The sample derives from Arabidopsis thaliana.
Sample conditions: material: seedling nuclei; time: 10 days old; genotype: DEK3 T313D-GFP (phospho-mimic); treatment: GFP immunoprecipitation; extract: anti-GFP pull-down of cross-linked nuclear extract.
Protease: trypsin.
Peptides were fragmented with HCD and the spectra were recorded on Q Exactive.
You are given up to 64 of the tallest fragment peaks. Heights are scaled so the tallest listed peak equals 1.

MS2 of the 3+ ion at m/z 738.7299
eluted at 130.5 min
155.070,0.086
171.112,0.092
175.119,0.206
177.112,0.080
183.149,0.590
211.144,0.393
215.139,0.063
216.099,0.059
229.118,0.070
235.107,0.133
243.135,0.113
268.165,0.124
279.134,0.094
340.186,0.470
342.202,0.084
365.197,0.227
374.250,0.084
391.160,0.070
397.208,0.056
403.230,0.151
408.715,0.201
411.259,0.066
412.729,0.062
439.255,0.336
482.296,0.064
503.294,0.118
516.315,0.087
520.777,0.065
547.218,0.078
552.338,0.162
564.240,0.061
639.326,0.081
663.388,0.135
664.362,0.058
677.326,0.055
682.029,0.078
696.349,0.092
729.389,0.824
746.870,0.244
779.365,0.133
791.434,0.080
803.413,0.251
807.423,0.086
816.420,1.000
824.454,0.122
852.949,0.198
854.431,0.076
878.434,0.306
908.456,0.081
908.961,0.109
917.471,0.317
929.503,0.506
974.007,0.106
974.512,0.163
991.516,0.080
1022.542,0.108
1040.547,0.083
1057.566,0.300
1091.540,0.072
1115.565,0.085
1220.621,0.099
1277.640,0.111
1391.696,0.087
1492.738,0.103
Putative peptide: GLPLEVITNGYQISPEEAKR
Confidence: very high, 99%
Other candidates: none
PTMs: none
Error: -0.6 ppm
Protein match: 12S seed storage protein CRB (CRB, P15456)
Protein positions: 413-432
Taxon: Arabidopsis thaliana
Residues whose order the peaks leave open: G1-L2, P15-E16, A18-K19
What each peak is: 816.420 = y7+, 729.389 = y6+, 183.149 = LP-CO internal, 929.503 = y8+, 340.186 = PLE internal, 211.144 = LP internal, 439.255 = PLEV internal, 917.471 = y16++, 1057.566 = y9+, 803.413 = y14++, 746.870 = y13++, 365.197 = y6++, 175.119 = y1+, 408.715 = y7++, 852.949 = y15++, 974.512 = y17++ isotope, 552.338 = PLEVI internal, 268.165 = b3+, 503.294 = y4+, 243.135 = LE internal, 1277.640 = y11+, 908.961 = y16-NH3++, 1022.542 = y18++, 974.007 = y17++, 1492.738 = y13+, 1220.621 = y10+, 696.349 = y12++, 171.112 = b2+, 1391.696 = y12+, 342.202 = LEV internal, 374.250 = y3+, 639.326 = y11++, 908.456 = y16-H2O++, 682.029 = y18+++, 229.118 = EV internal, 520.777 = y9-NH3++, 215.139 = IT internal, 216.099 = TN internal